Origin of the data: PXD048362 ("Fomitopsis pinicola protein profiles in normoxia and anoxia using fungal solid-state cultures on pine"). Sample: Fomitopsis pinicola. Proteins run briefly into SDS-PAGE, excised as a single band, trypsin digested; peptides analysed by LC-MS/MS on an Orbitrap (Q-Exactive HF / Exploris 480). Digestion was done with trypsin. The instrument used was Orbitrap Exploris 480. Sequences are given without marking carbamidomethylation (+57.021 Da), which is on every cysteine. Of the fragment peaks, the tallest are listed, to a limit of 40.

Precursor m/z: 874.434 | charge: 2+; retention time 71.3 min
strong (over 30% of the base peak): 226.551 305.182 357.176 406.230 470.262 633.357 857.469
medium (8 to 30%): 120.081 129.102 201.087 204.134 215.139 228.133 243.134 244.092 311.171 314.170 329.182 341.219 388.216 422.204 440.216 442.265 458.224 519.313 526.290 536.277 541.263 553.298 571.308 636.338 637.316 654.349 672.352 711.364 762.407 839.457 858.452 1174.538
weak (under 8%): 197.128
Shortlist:
1. AELFLPEEYPM[Oxidation]APPK (90%)
Elemental formula: C82H122N16O24S
Bonds covered: 4 of 14
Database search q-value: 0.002
Peak labels:
* 120.081 = F immonium
* 129.102 = y1-H2O
* 201.087 = b2
* 314.170 = b3
* 341.219 = y3
* 1174.538 = y10